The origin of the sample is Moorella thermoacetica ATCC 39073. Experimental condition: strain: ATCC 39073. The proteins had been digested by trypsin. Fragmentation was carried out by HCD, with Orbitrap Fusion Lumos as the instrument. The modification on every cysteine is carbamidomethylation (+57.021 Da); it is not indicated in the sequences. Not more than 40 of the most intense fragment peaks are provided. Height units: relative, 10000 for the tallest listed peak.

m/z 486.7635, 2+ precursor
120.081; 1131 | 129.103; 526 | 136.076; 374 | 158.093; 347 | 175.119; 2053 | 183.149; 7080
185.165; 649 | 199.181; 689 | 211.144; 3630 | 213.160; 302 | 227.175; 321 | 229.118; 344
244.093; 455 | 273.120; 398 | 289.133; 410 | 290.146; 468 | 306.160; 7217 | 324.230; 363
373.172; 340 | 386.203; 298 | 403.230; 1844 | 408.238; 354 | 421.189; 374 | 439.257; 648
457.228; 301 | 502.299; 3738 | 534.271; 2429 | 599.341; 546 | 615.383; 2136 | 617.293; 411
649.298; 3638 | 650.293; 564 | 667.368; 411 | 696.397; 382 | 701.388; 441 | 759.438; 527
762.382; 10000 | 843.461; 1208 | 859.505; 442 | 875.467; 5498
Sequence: PLLDLDMR, 99%
Chemical formula: C42H73N11O13S
Calculated mass: 971.5110 Da
Precursor error: +1.5 ppm
Measured neutral mass: 971.512 Da
Order taken from the database: none
Fragment ions: y1-NH3 158.093 | y1 175.119 | a2 183.149 | int LL-CO 199.181 | b2 211.144 | int LL 227.175 | int LD 229.118 | y2-NH3 289.133 | y2 306.160 | b3 324.230 | y3 421.189 | b4 439.257 | int LDLD 457.228 | y4 534.271 | y5 649.298 | b6 667.368 | y6 762.382 | y7 875.467